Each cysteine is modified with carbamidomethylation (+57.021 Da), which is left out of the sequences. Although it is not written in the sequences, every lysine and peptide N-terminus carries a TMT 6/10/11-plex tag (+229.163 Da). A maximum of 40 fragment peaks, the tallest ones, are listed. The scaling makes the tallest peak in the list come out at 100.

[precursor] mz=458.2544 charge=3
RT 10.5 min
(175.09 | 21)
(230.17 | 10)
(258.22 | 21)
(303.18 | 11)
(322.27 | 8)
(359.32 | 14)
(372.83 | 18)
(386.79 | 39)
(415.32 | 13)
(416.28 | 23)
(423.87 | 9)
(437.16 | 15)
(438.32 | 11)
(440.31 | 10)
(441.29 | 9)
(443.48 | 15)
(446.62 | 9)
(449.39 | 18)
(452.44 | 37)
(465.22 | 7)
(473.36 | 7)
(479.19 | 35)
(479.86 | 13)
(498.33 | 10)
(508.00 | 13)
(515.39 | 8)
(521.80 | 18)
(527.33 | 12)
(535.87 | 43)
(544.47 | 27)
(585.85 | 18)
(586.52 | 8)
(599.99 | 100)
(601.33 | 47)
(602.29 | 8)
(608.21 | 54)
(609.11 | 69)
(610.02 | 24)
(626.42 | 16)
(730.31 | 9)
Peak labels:
- 599.99: b8 2+
- 601.33: y5
- 535.87: b7 2+
- 386.79: b4 2+
- 452.44: parent-H2O 3+
- 479.19: b6 2+
- 544.47: y4
- 416.28: y3
- 258.22: b2 2+
- 175.09: y1
- 359.32: b1
- 508.00: y8 2+
- 415.32: b5 2+
- 303.18: y2
- 498.33: b2-NH3
- 730.31: y6
- 322.27: b3 2+
- 602.29: y5 isotope
- 515.39: b2
Proposed sequence: ERQEGQLQR
Conf.: 99%
Modified residues: only the fixed ones | Share of listed intensity explained: 57% | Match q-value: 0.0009 | Protein match: Coiled-coil domain-containing protein 177 (Ccdc177, Q3UHB8) | Order taken from the database: none

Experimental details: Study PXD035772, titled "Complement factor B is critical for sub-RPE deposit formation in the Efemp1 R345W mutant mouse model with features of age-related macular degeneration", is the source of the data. Species of origin: Mus musculus. The sample was digested using trypsin. MS2 spectra: CID, acquired on Orbitrap Fusion Lumos. The fragment scans are low resolution (about ±0.5 m/z).